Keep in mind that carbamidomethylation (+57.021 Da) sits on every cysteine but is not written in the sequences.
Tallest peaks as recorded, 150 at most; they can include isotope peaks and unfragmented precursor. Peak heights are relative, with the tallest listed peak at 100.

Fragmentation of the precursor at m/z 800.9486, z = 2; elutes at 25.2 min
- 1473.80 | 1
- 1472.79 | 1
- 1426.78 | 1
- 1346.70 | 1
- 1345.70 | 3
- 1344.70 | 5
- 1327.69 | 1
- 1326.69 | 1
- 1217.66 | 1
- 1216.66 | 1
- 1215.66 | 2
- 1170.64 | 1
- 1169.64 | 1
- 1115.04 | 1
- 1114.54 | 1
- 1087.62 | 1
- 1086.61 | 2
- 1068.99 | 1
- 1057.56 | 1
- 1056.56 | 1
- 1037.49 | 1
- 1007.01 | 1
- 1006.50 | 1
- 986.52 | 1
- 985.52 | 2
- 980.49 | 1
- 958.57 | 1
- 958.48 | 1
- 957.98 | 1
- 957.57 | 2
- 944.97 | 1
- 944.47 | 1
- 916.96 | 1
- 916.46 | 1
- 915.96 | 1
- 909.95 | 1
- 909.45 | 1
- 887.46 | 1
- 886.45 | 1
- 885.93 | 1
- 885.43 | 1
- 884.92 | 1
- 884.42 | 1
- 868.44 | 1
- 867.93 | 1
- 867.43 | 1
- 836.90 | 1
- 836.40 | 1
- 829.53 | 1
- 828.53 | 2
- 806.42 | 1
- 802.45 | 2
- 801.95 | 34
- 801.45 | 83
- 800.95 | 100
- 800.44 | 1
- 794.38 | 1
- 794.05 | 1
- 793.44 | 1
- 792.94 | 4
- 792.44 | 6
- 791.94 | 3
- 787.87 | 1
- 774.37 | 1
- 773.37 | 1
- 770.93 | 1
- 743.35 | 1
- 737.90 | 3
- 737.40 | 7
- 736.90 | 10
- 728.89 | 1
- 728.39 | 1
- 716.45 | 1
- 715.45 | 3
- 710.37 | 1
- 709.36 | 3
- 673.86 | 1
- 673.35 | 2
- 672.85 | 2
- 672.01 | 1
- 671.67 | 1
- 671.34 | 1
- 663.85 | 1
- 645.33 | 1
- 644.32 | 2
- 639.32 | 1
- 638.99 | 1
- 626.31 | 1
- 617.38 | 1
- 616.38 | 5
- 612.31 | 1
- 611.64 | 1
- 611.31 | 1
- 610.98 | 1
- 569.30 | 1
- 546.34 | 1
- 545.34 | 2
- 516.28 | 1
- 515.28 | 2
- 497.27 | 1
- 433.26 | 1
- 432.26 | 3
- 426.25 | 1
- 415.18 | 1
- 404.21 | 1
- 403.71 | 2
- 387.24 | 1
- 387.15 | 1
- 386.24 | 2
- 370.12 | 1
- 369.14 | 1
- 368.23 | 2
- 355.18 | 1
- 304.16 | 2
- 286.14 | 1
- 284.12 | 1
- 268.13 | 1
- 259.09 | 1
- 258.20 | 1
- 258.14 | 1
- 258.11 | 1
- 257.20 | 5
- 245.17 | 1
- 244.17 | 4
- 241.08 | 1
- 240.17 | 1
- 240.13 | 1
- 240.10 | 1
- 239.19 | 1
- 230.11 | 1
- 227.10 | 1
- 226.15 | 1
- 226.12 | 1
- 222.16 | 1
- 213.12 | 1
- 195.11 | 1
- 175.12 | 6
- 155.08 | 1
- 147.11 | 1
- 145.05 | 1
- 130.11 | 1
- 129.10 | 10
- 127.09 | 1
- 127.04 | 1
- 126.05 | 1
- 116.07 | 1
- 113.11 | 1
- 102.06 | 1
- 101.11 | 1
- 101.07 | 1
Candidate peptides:
1) KKEEEELVALKER 99%
PTMs: none
Elemental formula: C69H121N19O24
Theoretical neutral mass: 1599.8832 Da
Share of listed intensity explained: 85%
Observed mass: 1599.883 Da
Residues whose order the peaks leave open: none
Peak annotations:
175.12: y(1)
304.16: y(2)
432.26: y(3)
545.34: y(4)
616.38: y(5)
715.45: y(6)
828.53: y(7)
957.57: y(8)
1086.61: y(9)
1215.66: y(10)
1344.70: y(11)
672.85: y(11)^2
1472.79: y(12)
736.90: y(12)^2
257.20: b(2)
386.24: b(3)
515.28: b(4)
644.32: b(5)
773.37: b(6)
886.45: b(7)
985.52: b(8)
1056.56: b(9)
1169.64: b(10)
1426.78: b(12)
1326.69: y(11)-18
663.85: y(11)-18^2
728.39: y(12)-17^2
239.19: b(2)-18
240.17: b(2)-17
368.23: b(3)-18
497.27: b(4)-18
626.31: b(5)-18
101.11: a(1)
791.94: p-18^2
792.44: p-17^2
800.95: p^2
240.13: internal KE-18
241.08: internal EE-18
258.14: internal KE
259.09: internal EE
102.06: immonium E
258.20: b(2) M+1
387.24: b(3) M+1
433.26: y(3) M+1
516.28: b(4) M+1
546.34: y(4) M+1
617.38: y(5) M+1
645.33: b(5) M+1
673.35: y(11)^2 M+1
673.86: y(11)^2 M+2
716.45: y(6) M+1
728.89: y(12)-17^2 M+1
737.40: y(12)^2 M+1
737.90: y(12)^2 M+2
774.37: b(6) M+1
792.94: p-17^2 M+1
793.44: p-17^2 M+2
801.45: p^2 M+1
801.95: p^2 M+2
802.45: p^2 M+3
829.53: y(7) M+1
887.46: b(7) M+1
958.57: y(8) M+1
986.52: b(8) M+1
1057.56: b(9) M+1
1087.62: y(9) M+1
1170.64: b(10) M+1
1216.66: y(10) M+1
1217.66: y(10) M+2
1327.69: y(11)-18 M+1
1345.70: y(11) M+1
1346.70: y(11) M+2
1473.80: y(12) M+1

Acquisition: Sampled organism(s): Homo sapiens. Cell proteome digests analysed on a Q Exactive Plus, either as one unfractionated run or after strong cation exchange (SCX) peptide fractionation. Cleaved with trypsin. Fragmented using HCD.